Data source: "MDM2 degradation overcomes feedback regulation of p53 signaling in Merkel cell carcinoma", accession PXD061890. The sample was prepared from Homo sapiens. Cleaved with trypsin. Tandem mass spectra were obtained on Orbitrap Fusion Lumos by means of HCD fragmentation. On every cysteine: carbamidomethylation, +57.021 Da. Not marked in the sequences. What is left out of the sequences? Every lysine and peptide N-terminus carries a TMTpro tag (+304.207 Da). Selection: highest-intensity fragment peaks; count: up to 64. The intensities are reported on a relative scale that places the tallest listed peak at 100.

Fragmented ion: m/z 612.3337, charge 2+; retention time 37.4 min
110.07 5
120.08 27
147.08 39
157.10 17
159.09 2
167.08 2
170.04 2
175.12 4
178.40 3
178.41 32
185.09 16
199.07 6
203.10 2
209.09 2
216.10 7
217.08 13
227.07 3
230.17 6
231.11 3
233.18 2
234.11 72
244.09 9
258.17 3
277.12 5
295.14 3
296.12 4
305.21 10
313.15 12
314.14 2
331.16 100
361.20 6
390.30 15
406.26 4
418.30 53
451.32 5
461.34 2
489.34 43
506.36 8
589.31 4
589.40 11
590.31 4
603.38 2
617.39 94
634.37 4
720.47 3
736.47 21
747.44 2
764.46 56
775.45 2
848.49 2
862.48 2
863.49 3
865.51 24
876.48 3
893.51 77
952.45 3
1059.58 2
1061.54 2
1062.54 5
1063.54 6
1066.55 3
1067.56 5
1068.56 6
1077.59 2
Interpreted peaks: {"120.08": "immonium F", "147.08": "y1", "157.10": "int PS-CO", "167.08": "int PS-H2O", "185.09": "int PS", "216.10": "y2-H2O", "217.08": "y2-NH3", "234.11": "y2", "277.12": "int FE", "305.21": "whole tag", "313.15": "y3-H2O", "314.14": "y3-NH3", "331.16": "y3", "390.30": "a1", "418.30": "b1", "461.34": "a2", "489.34": "b2", "589.40": "a3", "617.39": "b3", "736.47": "a4", "747.44": "b4-NH3", "764.46": "b4", "865.51": "a5", "876.48": "b5-NH3", "893.51": "b5", "1059.58": "b7-H2O", "1077.59": "b7"}
Sequence: LAQFEPSQ (prob. 99%)
Mods: only the fixed ones
Formula: C49[13C]7H87N11[15N]2O17
Theoretical neutral mass: 1222.6518 Da
Explained intensity: 81%
Backbone bonds with an ion: 7 of 7
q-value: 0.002
Protein match: ATP-dependent RNA helicase A (DHX9, Q08211)
Protein positions: 315-322
Organism: Homo sapiens
Measured neutral mass: 1222.653 Da
Peptide ends: one end was not made by the enzyme
Residues the ladder does not order: none